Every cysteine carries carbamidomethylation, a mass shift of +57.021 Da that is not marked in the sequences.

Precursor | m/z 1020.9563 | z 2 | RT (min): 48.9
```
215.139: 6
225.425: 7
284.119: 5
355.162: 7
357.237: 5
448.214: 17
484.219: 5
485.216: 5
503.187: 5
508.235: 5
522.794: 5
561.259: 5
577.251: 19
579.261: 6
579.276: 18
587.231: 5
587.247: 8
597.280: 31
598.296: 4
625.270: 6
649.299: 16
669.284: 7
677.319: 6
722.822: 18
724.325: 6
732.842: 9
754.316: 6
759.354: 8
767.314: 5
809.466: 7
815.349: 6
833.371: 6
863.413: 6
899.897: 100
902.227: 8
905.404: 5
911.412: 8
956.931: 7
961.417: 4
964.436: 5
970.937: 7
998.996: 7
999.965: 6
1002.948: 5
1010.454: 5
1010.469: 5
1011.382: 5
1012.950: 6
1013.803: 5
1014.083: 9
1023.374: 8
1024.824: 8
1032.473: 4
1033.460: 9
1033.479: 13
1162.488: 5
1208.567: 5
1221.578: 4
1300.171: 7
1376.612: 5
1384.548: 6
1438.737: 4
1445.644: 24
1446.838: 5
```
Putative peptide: EIPADAPWEAQNAAEWDK (prob. 90%)
Modified residues: none
Molecular formula: C91H129N23O31
Monoisotopic mass: 2039.9225 Da
Intensity explained: 42%
Bonds covered: 7 of 17
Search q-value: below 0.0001
Order not fixed by the main ion series: E1-I2, P3-A6, P7-E9, N12-A14, W16-K18
Fragment assignments:
```
215.139: 6 (a2)
225.425: 7 (unknown)
284.119: 5 (unknown)
355.162: 7 (unknown)
357.237: 5 (unknown)
448.214: 17 (y3)
484.219: 5 (unknown)
485.216: 5 (unknown)
503.187: 5 (unknown)
508.235: 5 (b5-H2O)
522.794: 5 (unknown)
561.259: 5 (unknown)
577.251: 19 (y4)
579.261: 6 (unknown)
579.276: 18 (b6-H2O)
587.231: 5 (unknown)
587.247: 8 (unknown)
597.280: 31 (b6)
598.296: 4 (unknown)
625.270: 6 (unknown)
649.299: 16 (unknown)
669.284: 7 (unknown)
677.319: 6 (unknown)
722.822: 18 (y12++)
724.325: 6 (unknown)
732.842: 9 (unknown)
754.316: 6 (unknown)
759.354: 8 (unknown)
767.314: 5 (unknown)
809.466: 7 (unknown)
815.349: 6 (y7-H2O)
833.371: 6 (y7)
863.413: 6 (unknown)
899.897: 100 (y16++)
902.227: 8 (unknown)
905.404: 5 (unknown)
911.412: 8 (unknown)
956.931: 7 (unknown)
961.417: 4 (y8)
964.436: 5 (unknown)
970.937: 7 (unknown)
998.996: 7 (unknown)
999.965: 6 (unknown)
1002.948: 5 (unknown)
1010.454: 5 (unknown)
1010.469: 5 (unknown)
1011.382: 5 (unknown)
1012.950: 6 (unknown)
1013.803: 5 (unknown)
1014.083: 9 (unknown)
1023.374: 8 (unknown)
1024.824: 8 (unknown)
1032.473: 4 (y9)
1033.460: 9 (unknown)
1033.479: 13 (unknown)
1162.488: 5 (unknown)
1208.567: 5 (b11)
1221.578: 4 (unknown)
1300.171: 7 (unknown)
1376.612: 5 (b13-NH3)
1384.548: 6 (unknown)
1438.737: 4 (unknown)
1445.644: 24 (unknown)
1446.838: 5 (unknown)
```

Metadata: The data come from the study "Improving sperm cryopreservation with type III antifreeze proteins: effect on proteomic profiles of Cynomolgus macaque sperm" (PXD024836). Washed sperm were sonicated in lysis buffer, and protein was quantified by BCA and digested with trypsin. Peptides were separated on a 25 cm C18 column with a nanoElute UHPLC and analysed label-free on a timsTOF Pro in PASEF mode. Sample details: organism: Macaca fascicularis; material: sperm. The protease used was trypsin. Analysis was carried out on timsTOF Pro.